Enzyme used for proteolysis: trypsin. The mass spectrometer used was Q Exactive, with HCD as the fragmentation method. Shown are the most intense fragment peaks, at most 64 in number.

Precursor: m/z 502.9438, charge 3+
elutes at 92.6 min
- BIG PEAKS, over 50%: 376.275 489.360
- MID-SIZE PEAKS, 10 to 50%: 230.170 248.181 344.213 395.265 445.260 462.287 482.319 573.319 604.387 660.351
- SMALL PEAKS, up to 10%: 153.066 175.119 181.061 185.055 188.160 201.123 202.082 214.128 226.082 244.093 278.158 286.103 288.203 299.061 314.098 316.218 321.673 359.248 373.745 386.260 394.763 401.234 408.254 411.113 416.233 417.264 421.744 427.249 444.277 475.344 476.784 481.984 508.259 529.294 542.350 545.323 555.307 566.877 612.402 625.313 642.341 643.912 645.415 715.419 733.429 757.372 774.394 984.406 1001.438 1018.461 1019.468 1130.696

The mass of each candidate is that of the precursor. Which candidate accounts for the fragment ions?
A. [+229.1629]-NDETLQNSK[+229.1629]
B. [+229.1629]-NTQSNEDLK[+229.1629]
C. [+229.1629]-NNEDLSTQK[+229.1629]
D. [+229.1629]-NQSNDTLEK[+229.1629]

The answer is B.

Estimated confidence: high
Annotation: 202.082 is int SN, 226.082 is int NE-H2O, 230.170 is intact tag, 244.093 is int NE, 316.218 is a1, 344.213 is b1, 359.248 is y1-NH3, 376.275 is y1, 417.264 is a2, 427.249 is b2-H2O, 445.260 is b2, 489.360 is y2, 545.323 is a3, 555.307 is b3-H2O, 573.319 is b3, 604.387 is y3, 642.341 is b4-H2O, 660.351 is b4, 715.419 is y4-H2O, 733.429 is y4, 757.372 is b5-NH3, 774.394 is b5, 1001.438 is b7-NH3, 1018.461 is b7, 1019.468 is b7 isotope